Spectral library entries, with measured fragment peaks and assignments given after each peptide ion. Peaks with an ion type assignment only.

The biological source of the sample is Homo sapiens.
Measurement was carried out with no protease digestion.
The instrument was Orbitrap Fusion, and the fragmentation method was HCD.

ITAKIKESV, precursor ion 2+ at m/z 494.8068
84.080=54% (imm K-NH3)
86.096=100% (imm L/I)
102.054=4% (imm E)
118.086=13% (y1)
187.144=21% (a2)
197.128=13% (b2-H2O)
205.118=10% (y2)
215.139=11% (b2)
352.222=5% (y6(2+))
387.741=8% (y7(2+))
414.274=5% (b4)
438.263=21% (y8(2+))
462.256=15% (y4)
485.799=15% (parent-H2O(2+))
527.355=8% (b5)
575.342=10% (y5)
703.436=11% (y6)
774.473=22% (y7)
857.510=5% (y8-H2O)
875.520=18% (y8)
Certainty: 99%

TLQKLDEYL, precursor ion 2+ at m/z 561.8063
84.044=7% (imm E-H2O)
84.081=13% (imm K-NH3)
86.096=62% (imm L/I)
101.071=8% (imm Q)
132.102=19% (y1)
136.076=100% (imm Y)
187.144=32% (a2)
197.129=4% (b2-H2O)
215.139=13% (b2)
295.166=6% (y2)
496.258=6% (b8(2+))
780.413=5% (y6)
828.445=13% (b7)
890.458=4% (y7-H2O)
891.449=5% (y7-NH3)
908.471=17% (y7)
991.505=12% (b8)
Certainty: 99%

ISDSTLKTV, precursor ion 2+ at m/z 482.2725
84.081=10% (imm K-NH3)
86.096=100% (imm L/I)
118.086=5% (y1)
173.128=29% (a2)
201.123=21% (b2)
219.134=5% (y2)
347.230=5% (y3)
417.199=9% (internal-DSTL)
473.265=10% (parent-H2O(2+))
745.411=7% (b7)
763.425=13% (y7)
846.455=3% (b8)
850.452=16% (y8)
Certainty: 99%

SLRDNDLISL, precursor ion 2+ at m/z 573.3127
86.096=90% (imm L/I)
132.102=24% (y1)
173.129=26% (a2)
199.181=6% (internal-LI-CO)
201.124=14% (b2)
219.134=77% (y2)
227.176=3% (internal-LI)
332.219=3% (y3)
351.165=3% (b6(2+))
357.225=2% (b3)
407.707=3% (b7(2+))
464.249=9% (b8(2+))
472.252=3% (b4)
498.760=3% (b9-H2O(2+))
507.765=20% (b9(2+))
564.307=6% (parent-H2O(2+))
586.295=3% (b5)
684.298=3% (b6-NH3)
701.322=87% (b6)
786.410=3% (a7)
814.406=64% (b7)
899.495=19% (a8)
927.490=100% (b8)
996.511=6% (b9-H2O)
1014.524=8% (b9)
Certainty: 99%

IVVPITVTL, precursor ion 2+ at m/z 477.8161
86.096=100% (imm L/I)
132.102=42% (y1)
173.128=7% (internal-TV-CO)
183.149=21% (internal-PI-CO)
185.165=31% (a2)
197.129=5% (internal-VP)
201.124=9% (internal-TV)
211.144=17% (internal-PI)
213.160=39% (b2)
215.139=10% (y2-H2O)
233.150=70% (y2)
294.182=32% (internal-PIT-H2O)
296.198=4% (internal-VVP)
302.172=4% (internal-TVT)
310.213=4% (internal-VPI)
312.192=21% (internal-PIT)
312.229=10% (b3)
409.282=4% (b4)
411.261=11% (internal-VPIT)
468.810=4% (parent-H2O(2+))
512.308=6% (internal-PITVT)
522.366=5% (b5)
605.403=9% (b6-H2O)
623.413=18% (b6)
643.403=14% (y6)
704.471=12% (b7-H2O)
722.481=22% (b7)
724.460=6% (y7-H2O)
742.471=10% (y7)
805.518=9% (b8-H2O)
823.528=9% (b8)
Certainty: 99%

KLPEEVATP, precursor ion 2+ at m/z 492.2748
84.044=2% (imm E-H2O)
84.081=13% (imm K-NH3)
86.096=14% (imm L/I)
102.055=2% (imm E)
116.070=100% (y1)
143.118=10% (internal-VA-CO)
171.113=4% (internal-VA)
173.092=2% (internal-AT)
199.108=6% (y2-H2O)
201.123=3% (internal-EV-CO)
217.118=14% (y2)
224.176=2% (b2-H2O)
227.103=12% (internal-PE)
229.119=1% (internal-EV)
242.187=4% (b2)
270.145=4% (y3-H2O)
356.146=19% (internal-PEE)
384.219=2% (b7(2+))
425.738=2% (b8-H2O(2+))
434.743=11% (b8(2+))
455.214=11% (internal-PEEV)
483.269=30% (parent-H2O(2+))
498.257=3% (y5-H2O)
526.252=7% (internal-PEEVA)
597.325=4% (b5)
627.299=5% (y6-H2O)
668.399=2% (a6)
696.393=7% (b6)
724.352=6% (y7-H2O)
739.434=3% (a7)
742.362=2% (y7)
767.430=19% (b7)
840.482=4% (a8)
850.467=5% (b8-H2O)
868.478=62% (b8)
Certainty: 99%